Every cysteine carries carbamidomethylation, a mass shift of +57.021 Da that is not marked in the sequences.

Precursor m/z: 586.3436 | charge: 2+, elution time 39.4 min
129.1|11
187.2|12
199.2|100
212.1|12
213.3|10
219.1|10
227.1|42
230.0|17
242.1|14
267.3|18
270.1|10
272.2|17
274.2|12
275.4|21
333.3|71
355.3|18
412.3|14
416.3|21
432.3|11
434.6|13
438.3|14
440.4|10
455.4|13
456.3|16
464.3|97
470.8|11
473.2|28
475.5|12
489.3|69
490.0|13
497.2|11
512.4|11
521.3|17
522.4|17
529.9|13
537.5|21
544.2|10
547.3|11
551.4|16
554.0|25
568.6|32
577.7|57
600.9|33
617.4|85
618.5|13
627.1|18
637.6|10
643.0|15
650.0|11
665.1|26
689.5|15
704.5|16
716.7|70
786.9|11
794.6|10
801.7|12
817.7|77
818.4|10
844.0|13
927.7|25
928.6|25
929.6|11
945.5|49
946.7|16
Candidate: LLQTVQGVGTR
Confidence in the match: 0.99
Runners-up: none found
PTMs: none
Elemental formula: C50H90N16O16
Calculated monoisotopic mass: 1170.6721 Da
Precursor mass error: +0.5 ppm
Intensity explained: 38%
Precursor neutral mass: 1170.673 Da
Fragment annotation:
y(3)	333.3
y(4)	432.3
y(5)	489.3
y(6)	617.4
y(9)	945.5
y(10)++	529.9
b(2)	227.1
b(3)	355.3
b(4)	456.3
b(4)-H2O	438.3
b(5)-H2O	537.5
a(2)	199.2
p-H2O++	577.7
y(6) isotope	618.5
y(9) isotope	946.7

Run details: Sample organism: Methylorubrum extorquens PA1. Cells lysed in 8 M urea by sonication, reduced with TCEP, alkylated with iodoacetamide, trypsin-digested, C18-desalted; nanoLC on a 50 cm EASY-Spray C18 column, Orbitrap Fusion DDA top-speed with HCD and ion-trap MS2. Sample conditions: strain: PA1; material: bacterial cells. The sample was digested using trypsin. Peptides were fragmented with HCD and the spectra were recorded on Orbitrap Fusion. Fragment tolerance: 0.5 m/z.